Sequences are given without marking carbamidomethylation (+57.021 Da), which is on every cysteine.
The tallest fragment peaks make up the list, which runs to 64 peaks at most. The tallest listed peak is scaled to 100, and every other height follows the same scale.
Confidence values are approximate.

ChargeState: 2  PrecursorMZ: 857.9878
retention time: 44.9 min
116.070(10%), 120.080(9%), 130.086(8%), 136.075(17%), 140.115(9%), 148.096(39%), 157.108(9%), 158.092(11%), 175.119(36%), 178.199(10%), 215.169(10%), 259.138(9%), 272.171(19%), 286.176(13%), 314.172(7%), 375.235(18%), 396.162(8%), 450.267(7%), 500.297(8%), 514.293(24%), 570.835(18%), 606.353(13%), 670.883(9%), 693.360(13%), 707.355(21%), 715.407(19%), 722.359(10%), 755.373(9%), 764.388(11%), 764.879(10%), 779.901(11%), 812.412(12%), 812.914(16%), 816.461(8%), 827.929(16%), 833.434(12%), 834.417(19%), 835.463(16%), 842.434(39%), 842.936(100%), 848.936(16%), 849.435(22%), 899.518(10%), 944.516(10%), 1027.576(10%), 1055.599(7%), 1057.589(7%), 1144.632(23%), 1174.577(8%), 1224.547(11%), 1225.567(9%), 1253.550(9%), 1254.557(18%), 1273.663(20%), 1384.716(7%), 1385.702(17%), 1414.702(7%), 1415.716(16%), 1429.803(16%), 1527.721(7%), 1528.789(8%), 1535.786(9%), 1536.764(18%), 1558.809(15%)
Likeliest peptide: (+28.03)-KEK(+28.03)ESLQQLAEVTR - fairly confident, 90%
Mods: dimethylation on the N-terminus and dimethylation on K3
Molecular formula: C74H131N21O25
Mass error: -0.8 ppm
From protein: Glucosidase 2 subunit beta (Prkcsh, O08795)
Location: 122-135
Organism: Mus musculus
Assignments: y1 +R (175.12), y3 +VT (375.24), y7 (816.46), y8 +Q (944.52), y9 +L (1057.59), y10 +S (1144.63), y11 +E (1273.66), y12 +K(+28.03) (1429.80), y12²⁺ (715.41), b2 +(+28.03)-KE (286.18), b7 (899.52), b7²⁺ (450.27), b8 +Q (1027.58), b8²⁺ (514.29), b9²⁺ +L (570.84), b10²⁺ +A (606.35), b11²⁺ +E (670.88), y1-H2O (157.11), y1-NH3 (158.09), y2-NH3 (259.14), LAE internal (314.17)

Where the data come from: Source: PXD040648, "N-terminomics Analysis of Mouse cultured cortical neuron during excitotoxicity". The biological material was derived from Mus musculus. Sample conditions: strain: C57BL/6; material: primary cortical neurons (embryonic, 7 days in vitro); medium: neurobasal medium with B27; extract: N-terminal peptide enrichment (TAILS); fraction: fraction 2. Proteins were subjected to digestion with trypsin. MS instrument: LTQ Orbitrap | fragmentation: HCD.